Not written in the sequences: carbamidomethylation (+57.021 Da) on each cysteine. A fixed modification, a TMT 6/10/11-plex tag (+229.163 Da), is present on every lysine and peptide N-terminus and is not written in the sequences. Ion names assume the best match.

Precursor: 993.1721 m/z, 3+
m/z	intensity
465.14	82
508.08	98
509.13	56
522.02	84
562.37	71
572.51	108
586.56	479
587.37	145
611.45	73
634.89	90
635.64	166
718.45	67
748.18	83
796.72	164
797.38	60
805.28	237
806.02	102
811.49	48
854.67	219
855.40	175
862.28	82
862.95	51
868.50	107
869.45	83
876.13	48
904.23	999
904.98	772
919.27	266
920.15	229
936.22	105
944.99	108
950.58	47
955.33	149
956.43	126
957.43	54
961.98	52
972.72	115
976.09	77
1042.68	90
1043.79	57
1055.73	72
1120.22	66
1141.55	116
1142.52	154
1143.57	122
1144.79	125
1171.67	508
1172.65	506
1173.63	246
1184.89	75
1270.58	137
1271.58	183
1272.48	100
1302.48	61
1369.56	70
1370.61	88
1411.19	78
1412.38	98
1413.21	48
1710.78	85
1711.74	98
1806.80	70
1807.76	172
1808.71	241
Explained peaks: y5 at 611.45 | y7 at 811.49 | y8 at 868.50 | y9 at 955.33 | y10 at 1141.55 | y11 at 1270.58 | y11(2+) at 635.64 | y12 at 1369.56 | y15(2+) at 855.40 | y16 at 1806.80 | y16(2+) at 904.23 | b2 at 718.45 | b4(2+) at 465.14 | b5 at 1042.68 | b5(2+) at 522.02 | b6 at 1171.67 | b6(2+) at 586.56 | b7(2+) at 634.89 | b9(2+) at 748.18 | b10(2+) at 805.28 | b11(2+) at 854.67 | b12(2+) at 919.27 | b14(2+) at 1055.73 | b3-H2O at 797.38 | b5 iso1 at 1043.79
Peptide matches:
1) MKPNIEPPENVEWSGAEASMFR (99%)
Modifications: only the fixed ones; Calculated mass: 2976.4879 Da; Precursor error: +2.2 ppm; Explained intensity: 46%; Backbone bonds with an ion: 13 of 21; Protein's organism: Homo sapiens; Observed mass: 2976.494 Da; Order taken from the database: M1-K2, P3-N4, P8-E9, A16-E17, A18-R22

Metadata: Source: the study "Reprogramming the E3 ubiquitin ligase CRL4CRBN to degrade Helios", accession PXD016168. Species of origin: Homo sapiens. Sample conditions: run type: fraction series; strain: Jurkat; material: cells; health: T-cell acute lymphoblastic leukemia cell line; time: 4 hours; tmt channels: vehicle (DMSO) x3, ALV1 1 µM, ALV2 1 µM; fraction: 1. The proteins underwent trypsin digestion. The spectra come from Orbitrap Fusion Lumos, and fragmentation was by CID. Fragment m/z values are accurate only to about 0.5.